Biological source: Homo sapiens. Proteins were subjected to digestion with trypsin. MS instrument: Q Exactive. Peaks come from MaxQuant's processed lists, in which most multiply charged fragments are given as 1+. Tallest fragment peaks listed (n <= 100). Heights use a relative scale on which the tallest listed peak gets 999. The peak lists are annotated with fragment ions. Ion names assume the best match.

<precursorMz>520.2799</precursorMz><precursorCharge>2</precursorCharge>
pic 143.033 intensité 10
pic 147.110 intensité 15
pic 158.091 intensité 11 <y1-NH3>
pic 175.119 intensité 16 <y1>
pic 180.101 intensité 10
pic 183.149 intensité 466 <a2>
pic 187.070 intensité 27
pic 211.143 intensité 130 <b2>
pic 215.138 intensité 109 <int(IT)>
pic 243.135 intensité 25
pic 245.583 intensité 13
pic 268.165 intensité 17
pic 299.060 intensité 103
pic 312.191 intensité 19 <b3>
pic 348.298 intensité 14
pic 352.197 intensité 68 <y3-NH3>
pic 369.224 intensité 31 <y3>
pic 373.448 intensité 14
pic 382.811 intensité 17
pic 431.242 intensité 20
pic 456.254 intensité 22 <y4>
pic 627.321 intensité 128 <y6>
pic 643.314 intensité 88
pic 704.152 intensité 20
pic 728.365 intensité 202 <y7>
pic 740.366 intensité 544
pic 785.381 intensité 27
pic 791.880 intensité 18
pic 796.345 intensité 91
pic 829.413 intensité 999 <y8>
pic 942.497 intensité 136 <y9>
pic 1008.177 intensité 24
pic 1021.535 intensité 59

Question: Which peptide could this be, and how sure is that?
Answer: {"PITTGNSPPR": "near certain"}

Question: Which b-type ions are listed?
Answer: b2 and b3.

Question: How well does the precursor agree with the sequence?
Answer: Since the calculated m/z is 520.2802, the error works out to -0.5 ppm.

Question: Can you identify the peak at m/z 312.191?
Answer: m/z 312.191 is identified as b3, representing the first 3 residues (PIT), charge 1+.

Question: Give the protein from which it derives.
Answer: Replication protein A 70 kDa DNA-binding subunit (RPA1, P27694), residues 32 to 41.